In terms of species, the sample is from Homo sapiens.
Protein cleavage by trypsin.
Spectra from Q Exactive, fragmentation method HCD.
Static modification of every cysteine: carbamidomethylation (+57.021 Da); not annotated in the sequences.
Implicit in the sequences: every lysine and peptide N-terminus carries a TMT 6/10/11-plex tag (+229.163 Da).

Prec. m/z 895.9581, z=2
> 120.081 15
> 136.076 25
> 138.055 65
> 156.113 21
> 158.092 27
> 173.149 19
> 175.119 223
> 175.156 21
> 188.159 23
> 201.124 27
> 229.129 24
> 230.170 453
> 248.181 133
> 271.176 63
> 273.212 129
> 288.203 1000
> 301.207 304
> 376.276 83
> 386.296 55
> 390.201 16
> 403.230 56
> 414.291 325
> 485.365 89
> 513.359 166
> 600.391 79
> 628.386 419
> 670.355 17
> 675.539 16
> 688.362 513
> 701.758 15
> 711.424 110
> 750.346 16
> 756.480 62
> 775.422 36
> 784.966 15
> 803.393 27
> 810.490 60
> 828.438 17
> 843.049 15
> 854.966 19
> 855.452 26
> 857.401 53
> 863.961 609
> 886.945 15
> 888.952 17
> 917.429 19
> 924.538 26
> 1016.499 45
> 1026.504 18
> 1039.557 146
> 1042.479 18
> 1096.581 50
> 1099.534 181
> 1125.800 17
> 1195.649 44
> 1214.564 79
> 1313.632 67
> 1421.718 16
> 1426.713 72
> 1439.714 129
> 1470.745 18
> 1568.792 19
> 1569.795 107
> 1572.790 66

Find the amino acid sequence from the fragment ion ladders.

The neutral mass is 1789.902 Da for the 2+ precursor at m/z 895.9581.

y series | from C-terminus | start H2O + H+ (19.018):
y1 175.119: +156.101 = R
y2 288.203: +113.084 = L/I
y3 403.230: +115.027 = D
y(n) 688.362: +285.132 = possibly E + R, or V + W
y(n) 803.393: +115.031 = D
y(n) 917.429: +114.036 = N
y(n) 1016.499: +99.070 = V
MH+ - last y ion: 774.41 = a gap that this step does not resolve

b fragments, read from the N-terminus, starting with one proton (1.007):
b1 301.207: +300.200 = A with the terminal +229.16
b2 414.291: +113.084 = L/I
b3 513.359: +99.068 = V
b4 628.386: +115.027 = D
b5 775.422: +147.036 = M(+15.99)

Together the steps give ALVDM[Oxidation]VND[285.132]DLR, with each open stretch written as its mass. L = Leu or Ile.

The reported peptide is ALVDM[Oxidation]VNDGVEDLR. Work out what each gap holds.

285.132 Da is GVE, whose residues add up to 285.132.
Peptide mass: 1789.908 Da (calculated).

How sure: 99%
Fragment ions:
y1-NH3: 158.092
y1: 175.119
whole tag: 230.170
y2-NH3: 271.176
a1: 273.212
y2: 288.203
b1: 301.207
a2: 386.296
y3: 403.230
b2: 414.291
a3: 485.365
b3: 513.359
a4: 600.391
b4: 628.386
y6-H2O: 670.355
y6: 688.362
b5-CH4SO: 711.424
b5: 775.422
y7: 803.393
b6-CH4SO: 810.490
precursor-CH4SO++: 863.961
y8: 917.429
b7-CH4SO: 924.538
y9: 1016.499
b8-CH4SO: 1039.557
b9-CH4SO: 1096.581
y10-CH4SO: 1099.534
b10-CH4SO: 1195.649
y11-CH4SO: 1214.564
y12-CH4SO: 1313.632
y13-CH4SO: 1426.713
b12-CH4SO: 1439.714